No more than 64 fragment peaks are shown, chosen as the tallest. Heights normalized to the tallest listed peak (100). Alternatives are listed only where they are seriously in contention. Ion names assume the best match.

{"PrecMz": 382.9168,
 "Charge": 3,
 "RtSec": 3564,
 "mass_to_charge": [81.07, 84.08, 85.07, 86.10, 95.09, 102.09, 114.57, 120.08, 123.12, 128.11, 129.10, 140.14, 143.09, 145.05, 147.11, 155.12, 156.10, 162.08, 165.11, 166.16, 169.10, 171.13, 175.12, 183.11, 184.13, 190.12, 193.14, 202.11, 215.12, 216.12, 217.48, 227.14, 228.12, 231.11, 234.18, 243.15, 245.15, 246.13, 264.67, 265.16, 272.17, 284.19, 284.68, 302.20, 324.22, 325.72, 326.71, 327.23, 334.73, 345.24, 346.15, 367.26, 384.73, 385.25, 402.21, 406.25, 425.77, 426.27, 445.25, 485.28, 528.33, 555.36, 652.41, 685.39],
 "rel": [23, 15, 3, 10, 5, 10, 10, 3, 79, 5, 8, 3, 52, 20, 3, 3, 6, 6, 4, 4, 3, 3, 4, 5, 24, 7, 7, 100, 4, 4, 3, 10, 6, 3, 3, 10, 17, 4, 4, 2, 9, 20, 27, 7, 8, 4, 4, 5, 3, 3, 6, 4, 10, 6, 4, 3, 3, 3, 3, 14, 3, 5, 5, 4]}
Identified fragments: 84.08 imm K-NH3; 86.10 imm L/I; 155.12 a2; 175.12 y1; 183.11 b2; 272.17 y2; 326.71 y6++; 426.27 y8++; 555.36 y5; 652.41 y6
First choice: (+26)-VGLKAPGIIPR - unlikely
Precursor neutral mass: 1145.729 Da

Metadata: Taxon: Mus musculus. Sample conditions: strain: C57BL/6; material: jejunum enterocytes. Digestion enzyme: trypsin. Fragmentation mode: HCD.